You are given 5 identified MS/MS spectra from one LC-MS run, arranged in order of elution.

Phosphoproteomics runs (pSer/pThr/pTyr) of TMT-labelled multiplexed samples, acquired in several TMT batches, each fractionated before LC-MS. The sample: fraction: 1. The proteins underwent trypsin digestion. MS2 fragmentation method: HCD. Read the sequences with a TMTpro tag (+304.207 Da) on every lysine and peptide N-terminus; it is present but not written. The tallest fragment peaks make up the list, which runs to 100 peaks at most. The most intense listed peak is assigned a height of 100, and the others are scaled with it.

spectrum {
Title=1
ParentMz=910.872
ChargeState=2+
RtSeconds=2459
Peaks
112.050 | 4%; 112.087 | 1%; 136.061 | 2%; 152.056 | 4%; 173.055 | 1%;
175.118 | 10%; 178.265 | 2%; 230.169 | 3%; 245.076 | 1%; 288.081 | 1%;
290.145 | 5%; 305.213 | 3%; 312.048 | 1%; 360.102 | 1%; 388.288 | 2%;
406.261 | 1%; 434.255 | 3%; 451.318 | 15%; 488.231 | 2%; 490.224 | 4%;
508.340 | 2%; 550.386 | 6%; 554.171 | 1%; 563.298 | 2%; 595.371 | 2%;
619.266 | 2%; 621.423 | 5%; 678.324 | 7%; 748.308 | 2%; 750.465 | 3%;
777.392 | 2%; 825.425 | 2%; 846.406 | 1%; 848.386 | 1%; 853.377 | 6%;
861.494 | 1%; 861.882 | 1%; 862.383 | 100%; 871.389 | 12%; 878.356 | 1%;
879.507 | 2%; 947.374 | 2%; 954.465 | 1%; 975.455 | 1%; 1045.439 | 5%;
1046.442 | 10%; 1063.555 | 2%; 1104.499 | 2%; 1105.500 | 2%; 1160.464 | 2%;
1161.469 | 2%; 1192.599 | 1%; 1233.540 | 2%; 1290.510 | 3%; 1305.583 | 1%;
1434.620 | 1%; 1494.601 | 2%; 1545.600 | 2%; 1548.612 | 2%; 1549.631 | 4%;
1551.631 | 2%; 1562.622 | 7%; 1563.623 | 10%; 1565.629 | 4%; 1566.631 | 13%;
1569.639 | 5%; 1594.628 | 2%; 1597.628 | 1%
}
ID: EEDVS(ph)EEEAEDR (near certain, 99%)
Calculated mass: 1819.7322 Da | Intensity explained: 18%
Fragment matches: y_1+ +R 175.12, y_2+ +D 290.15, y_4+ +AE 490.22, y_5+ +E 619.27, y_6+ +E 748.31, b_1+ +E 434.26, b_2+ +E 563.30, b_3+ +D 678.32, b_4+ +V 777.39, y_9-H3PO4+ 1045.44, y_10-H3PO4+ 1160.46, b_5-H3PO4+ 846.41, b_6-H3PO4+ 975.46, b_7-H3PO4+ 1104.50, b_8-H3PO4+ 1233.54, a_1+ 406.26, precursor-H3PO4++ 861.88, imm. R-NH3 112.09, cleaved tag 305.21, b_7-H3PO4+ M+1 1105.50, y_10-H3PO4+ M+1 1161.47

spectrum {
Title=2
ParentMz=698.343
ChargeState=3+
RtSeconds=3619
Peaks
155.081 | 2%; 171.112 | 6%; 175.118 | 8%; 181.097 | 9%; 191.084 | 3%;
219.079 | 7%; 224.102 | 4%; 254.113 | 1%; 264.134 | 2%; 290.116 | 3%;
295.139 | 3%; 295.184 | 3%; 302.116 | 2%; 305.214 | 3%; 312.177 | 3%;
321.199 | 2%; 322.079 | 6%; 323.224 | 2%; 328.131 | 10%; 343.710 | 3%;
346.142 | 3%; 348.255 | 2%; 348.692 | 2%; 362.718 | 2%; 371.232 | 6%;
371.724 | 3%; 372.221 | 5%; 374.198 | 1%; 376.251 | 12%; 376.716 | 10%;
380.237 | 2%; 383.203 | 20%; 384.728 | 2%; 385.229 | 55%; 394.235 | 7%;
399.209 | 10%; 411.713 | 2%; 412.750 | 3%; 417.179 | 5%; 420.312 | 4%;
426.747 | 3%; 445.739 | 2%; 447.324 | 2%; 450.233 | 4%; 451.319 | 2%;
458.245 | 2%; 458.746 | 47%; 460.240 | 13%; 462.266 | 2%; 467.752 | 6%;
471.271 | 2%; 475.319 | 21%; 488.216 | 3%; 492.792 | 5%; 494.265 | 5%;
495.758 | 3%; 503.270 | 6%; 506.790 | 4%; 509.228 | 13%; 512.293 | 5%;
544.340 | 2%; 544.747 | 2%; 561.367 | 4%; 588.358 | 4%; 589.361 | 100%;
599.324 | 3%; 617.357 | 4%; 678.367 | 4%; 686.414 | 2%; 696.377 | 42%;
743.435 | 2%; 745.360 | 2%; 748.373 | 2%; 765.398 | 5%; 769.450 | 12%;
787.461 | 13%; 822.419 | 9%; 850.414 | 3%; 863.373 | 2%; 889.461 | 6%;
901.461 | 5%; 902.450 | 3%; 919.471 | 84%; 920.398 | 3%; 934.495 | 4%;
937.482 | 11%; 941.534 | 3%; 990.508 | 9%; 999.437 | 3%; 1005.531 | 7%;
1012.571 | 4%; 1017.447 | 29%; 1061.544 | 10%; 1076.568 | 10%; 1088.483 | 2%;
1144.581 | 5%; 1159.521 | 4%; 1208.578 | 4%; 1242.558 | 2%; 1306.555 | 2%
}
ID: AVNPTM(ox)AAPGS(ph)PSLSHR (near certain, 99%)
Calculated mass: 2092.0097 Da | Intensity explained: 66%
Fragment matches: y_1+ +R 175.12, y_2+ +H 312.18, y_3+ +S 399.21, y_4+ +L 512.29, y_5+ +S 599.32, y_6+ +P 696.38, y_6++ 348.69, y_7+ +S(ph) 863.37, y_8+ +G 920.40, y_9+ +P 1017.45, y_9++ 509.23, y_10+ +A 1088.48, y_10++ 544.75, y_11+ +A 1159.52, y_12+ +M(ox) 1306.56, b_1+ +A 376.25, b_2+ +V 475.32, b_3+ +N 589.36, b_4+ +P 686.41, b_5+ +T 787.46, b_6+ +M(ox) 934.50, b_7+ +A 1005.53, b_8+ +A 1076.57, y_6-H2O+ 678.37, y_7-H3PO4+ 765.40, y_7-H3PO4++ 383.20, y_8-H3PO4+ 822.42, y_8-H3PO4++ 411.71, y_9-H3PO4+ 919.47, y_9-H2O+ 999.44, y_9-H3PO4++ 460.24, y_10-H3PO4+ 990.51, y_10-H3PO4++ 495.76, y_11-H3PO4+ 1061.54, y_12-H3PO4+ 1208.58, y_12-CH4SO+ 1242.56, b_5-H2O+ 769.45, b_7-CH4SO+ 941.53, b_8-CH4SO+ 1012.57, a_1+ 348.26, a_2+ 447.32, a_3+ 561.37, internal PG 155.08, internal M(ox)A-CO 191.08, internal M(ox)A 219.08, internal M(ox)AA 290.12, internal PGS(ph) 322.08, internal PTM(ox)-H2O 328.13, internal PTM(ox) 346.14, internal PTM(ox)A 417.18, internal PTM(ox)AA 488.22, cleaved tag 305.21

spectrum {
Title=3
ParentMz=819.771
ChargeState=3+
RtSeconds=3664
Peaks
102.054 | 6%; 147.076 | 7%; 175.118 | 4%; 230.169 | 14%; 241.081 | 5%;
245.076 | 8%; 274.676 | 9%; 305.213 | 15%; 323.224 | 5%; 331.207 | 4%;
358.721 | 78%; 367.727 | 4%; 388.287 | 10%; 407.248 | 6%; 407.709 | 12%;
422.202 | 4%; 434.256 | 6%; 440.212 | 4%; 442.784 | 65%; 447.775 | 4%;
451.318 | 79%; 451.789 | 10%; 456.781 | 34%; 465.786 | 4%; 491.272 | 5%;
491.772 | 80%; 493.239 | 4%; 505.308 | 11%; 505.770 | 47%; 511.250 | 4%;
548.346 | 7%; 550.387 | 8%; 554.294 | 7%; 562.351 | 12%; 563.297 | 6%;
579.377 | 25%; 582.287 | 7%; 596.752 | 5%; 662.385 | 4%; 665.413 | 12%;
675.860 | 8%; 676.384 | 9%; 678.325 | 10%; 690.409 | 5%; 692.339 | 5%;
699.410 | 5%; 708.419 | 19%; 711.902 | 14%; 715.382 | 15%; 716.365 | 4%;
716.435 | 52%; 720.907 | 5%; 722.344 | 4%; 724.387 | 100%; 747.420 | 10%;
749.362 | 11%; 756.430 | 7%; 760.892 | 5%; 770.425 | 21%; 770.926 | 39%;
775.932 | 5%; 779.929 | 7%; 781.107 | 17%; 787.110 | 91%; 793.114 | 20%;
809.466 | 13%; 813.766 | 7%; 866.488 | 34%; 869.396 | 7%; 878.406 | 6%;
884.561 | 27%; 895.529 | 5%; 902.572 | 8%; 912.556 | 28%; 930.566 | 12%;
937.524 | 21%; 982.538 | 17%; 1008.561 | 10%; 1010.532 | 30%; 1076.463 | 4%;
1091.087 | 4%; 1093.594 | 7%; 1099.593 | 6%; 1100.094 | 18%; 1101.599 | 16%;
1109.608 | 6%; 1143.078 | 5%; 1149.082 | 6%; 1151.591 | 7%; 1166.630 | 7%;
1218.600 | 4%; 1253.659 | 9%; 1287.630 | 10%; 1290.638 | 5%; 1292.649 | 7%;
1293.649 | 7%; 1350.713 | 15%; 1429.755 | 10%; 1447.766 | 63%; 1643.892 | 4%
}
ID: SRVS(ph)PVPPSGTAAGTEQK (near certain, 98%)
Calculated mass: 2456.2921 Da | Intensity explained: 61%
Fragment matches: y_1+ +K 451.32, y_2+ +Q 579.38, y_3+ +E 708.42, y_4+ +T 809.47, y_5+ +G 866.49, y_6+ +A 937.52, y_7+ +A 1008.56, y_8+ +T 1109.61, y_9+ +G 1166.63, y_10+ +S 1253.66, y_11+ +P 1350.71, y_11++ 675.86, y_12+ +P 1447.77, y_12++ 724.39, y_14+ +PV 1643.89, b_2+ +SR 548.35, b_2++ 274.68, b_4++ +VS(ph) 407.71, b_6+ +PV 1010.53, b_6++ 505.77, b_7++ +P 554.29, b_12++ 760.89, y_2-NH3+ 562.35, y_3-H2O+ 690.41, y_12-H2O+ 1429.76, y_12-H2O++ 715.38, b_4-H3PO4+ 716.44, b_4-H3PO4++ 358.72, b_5-H3PO4++ 407.25, b_6-H3PO4+ 912.56, b_6-H3PO4++ 456.78, b_7-H3PO4++ 505.31, b_11-H3PO4++ 676.38, b_11-H2O++ 716.37, b_12-H3PO4++ 711.90, b_13-H3PO4++ 747.42, b_14-H3PO4++ 775.93, a_6+ 982.54, precursor-H3PO4+++ 787.11, precursor-H2O+++ 813.77, internal PPSGT 440.21, internal PPSGTA 511.25, imm. E 102.05, cleaved tag 305.21

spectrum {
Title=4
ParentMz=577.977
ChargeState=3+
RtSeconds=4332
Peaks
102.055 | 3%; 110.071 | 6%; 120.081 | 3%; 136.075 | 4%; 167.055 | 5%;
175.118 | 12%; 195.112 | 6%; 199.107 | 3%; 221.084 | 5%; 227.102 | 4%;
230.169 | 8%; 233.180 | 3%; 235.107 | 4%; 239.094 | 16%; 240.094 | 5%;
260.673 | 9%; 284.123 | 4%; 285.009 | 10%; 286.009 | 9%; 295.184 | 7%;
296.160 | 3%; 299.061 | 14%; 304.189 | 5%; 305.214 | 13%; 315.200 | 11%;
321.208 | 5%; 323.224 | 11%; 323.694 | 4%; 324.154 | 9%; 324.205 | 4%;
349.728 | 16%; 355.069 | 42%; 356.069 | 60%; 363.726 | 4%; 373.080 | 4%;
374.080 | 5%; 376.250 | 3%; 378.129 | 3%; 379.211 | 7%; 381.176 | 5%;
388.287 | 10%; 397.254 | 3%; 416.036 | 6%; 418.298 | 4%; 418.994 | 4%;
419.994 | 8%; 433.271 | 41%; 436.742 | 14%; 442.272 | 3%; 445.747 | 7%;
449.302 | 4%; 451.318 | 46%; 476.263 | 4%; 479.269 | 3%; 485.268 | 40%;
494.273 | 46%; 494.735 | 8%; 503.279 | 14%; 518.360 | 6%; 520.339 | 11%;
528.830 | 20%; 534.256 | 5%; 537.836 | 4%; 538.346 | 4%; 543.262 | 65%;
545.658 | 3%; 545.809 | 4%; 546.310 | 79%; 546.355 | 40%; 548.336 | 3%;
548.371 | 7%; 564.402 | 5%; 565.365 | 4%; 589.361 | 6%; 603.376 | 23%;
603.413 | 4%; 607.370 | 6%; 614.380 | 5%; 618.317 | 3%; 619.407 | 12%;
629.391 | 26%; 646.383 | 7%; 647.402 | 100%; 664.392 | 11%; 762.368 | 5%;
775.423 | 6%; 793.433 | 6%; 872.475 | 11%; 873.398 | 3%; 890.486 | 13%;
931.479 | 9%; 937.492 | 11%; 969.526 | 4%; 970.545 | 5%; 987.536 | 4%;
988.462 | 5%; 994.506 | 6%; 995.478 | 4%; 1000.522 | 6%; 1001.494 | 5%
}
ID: QLTPPEGSS(ph)K (near certain, 98%)
Calculated mass: 1730.9101 Da | Intensity explained: 45%
Fragment matches: y_1+ +K 451.32, y_2+ +S(ph) 618.32, y_4+ +GS 762.37, y_6+ +PE 988.46, y_6++ 494.74, y_7++ +P 543.26, b_1+ +Q 433.27, b_2+ +L 546.36, b_3+ +T 647.40, b_6+ +PPE 970.55, y_2-H3PO4+ 520.34, y_2-H3PO4++ 260.67, y_3-H3PO4+ 607.37, y_3-H3PO4++ 304.19, y_4-H3PO4+ 664.39, y_5-H3PO4+ 793.43, y_5-H2O+ 873.40, y_6-H3PO4+ 890.49, y_6-H3PO4++ 445.75, y_7-H3PO4+ 987.54, y_7-H3PO4++ 494.27, y_7-H2O++ 534.26, b_3-H2O+ 629.39, a_2+ 518.36, a_3+ 619.41, internal PP 195.11, internal TP 199.11, internal PE 227.10, internal PEG 284.12, internal TPP 296.16, internal PPE 324.15, internal PPEG 381.18, imm. E 102.06, cleaved tag 305.21

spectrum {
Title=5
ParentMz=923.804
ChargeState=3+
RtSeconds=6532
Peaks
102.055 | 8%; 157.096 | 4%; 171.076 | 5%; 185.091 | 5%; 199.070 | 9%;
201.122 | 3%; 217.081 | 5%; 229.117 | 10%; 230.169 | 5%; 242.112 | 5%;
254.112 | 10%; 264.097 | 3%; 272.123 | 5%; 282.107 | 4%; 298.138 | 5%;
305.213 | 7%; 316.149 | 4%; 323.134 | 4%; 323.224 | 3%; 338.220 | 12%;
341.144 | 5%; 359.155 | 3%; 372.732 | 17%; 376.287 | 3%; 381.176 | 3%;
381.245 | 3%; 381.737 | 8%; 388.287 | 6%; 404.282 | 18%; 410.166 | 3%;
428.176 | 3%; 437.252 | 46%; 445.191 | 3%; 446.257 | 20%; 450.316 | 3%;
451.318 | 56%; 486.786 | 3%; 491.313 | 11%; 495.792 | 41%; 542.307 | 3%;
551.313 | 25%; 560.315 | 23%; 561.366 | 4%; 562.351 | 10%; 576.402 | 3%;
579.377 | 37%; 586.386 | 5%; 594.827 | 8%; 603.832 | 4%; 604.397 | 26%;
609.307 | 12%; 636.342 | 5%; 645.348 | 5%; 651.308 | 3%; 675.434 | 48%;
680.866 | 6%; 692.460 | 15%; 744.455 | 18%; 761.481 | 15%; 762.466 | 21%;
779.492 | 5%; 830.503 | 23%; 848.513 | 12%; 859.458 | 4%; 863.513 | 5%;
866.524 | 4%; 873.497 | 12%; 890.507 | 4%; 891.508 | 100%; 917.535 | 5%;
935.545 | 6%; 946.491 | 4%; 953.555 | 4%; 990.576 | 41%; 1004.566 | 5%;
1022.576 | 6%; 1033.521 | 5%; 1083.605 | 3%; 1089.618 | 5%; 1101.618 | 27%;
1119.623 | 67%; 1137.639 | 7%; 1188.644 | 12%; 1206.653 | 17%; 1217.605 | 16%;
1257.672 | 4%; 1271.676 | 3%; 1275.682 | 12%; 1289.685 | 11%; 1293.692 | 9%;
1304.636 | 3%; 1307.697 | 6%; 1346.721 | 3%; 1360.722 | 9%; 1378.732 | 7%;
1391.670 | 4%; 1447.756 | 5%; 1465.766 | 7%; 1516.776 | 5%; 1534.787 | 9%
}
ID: VSIASEVESTASSPSSSS(ph)LQK (very likely, 90%) / VSIASEVESTASSPSSS(ph)SLQK (long shot, 5%)
The peaks do not settle the modification site.
Calculated mass: 2768.3978 Da | Intensity explained: 71%
Fragment matches (top candidate): y_1+ +K 451.32, y_2+ +Q 579.38, y_3+ +L 692.46, y_4+ +S(ph) 859.46, y_5+ +S 946.49, y_6+ +S 1033.52, y_8+ +PS 1217.61, y_8++ 609.31, y_9+ +S 1304.64, y_10+ +S 1391.67, b_1+ +V 404.28, b_2+ +S 491.31, b_3+ +I 604.40, b_4+ +A 675.43, b_5+ +S 762.47, b_6+ +E 891.51, b_7+ +V 990.58, b_8+ +E 1119.62, b_9+ +S 1206.65, b_10+ +T 1307.70, b_11+ +A 1378.73, b_12+ +S 1465.77, y_2-H2O+ 561.37, y_2-NH3+ 562.35, y_3-NH3++ 338.22, y_4-H3PO4+ 761.48, y_4-H3PO4++ 381.25, y_5-H3PO4+ 848.51, y_6-H3PO4+ 935.55, y_7-H3PO4+ 1022.58, y_8-H3PO4++ 560.32, y_9-H3PO4++ 603.83, y_10-H3PO4+ 1293.69, b_3-H2O+ 586.39, b_5-H2O+ 744.46, b_6-H2O+ 873.50, b_8-H2O+ 1101.62, b_9-H2O+ 1188.64, b_10-H2O+ 1289.69, b_11-H2O+ 1360.72, b_12-H2O+ 1447.76, b_13-H2O+ 1534.79, a_1+ 376.29, a_3+ 576.40, a_6+ 863.51, internal SP-CO 157.10, internal SP 185.09, internal SE-H2O 199.07, internal SI 201.12, internal SE 217.08, internal EV 229.12, internal SSP-H2O 254.11, internal SSP 272.12, internal SEV-H2O 298.14, internal SEV 316.15, internal SSPS 359.16, internal SEVE 445.19, imm. E 102.06, cleaved tag 305.21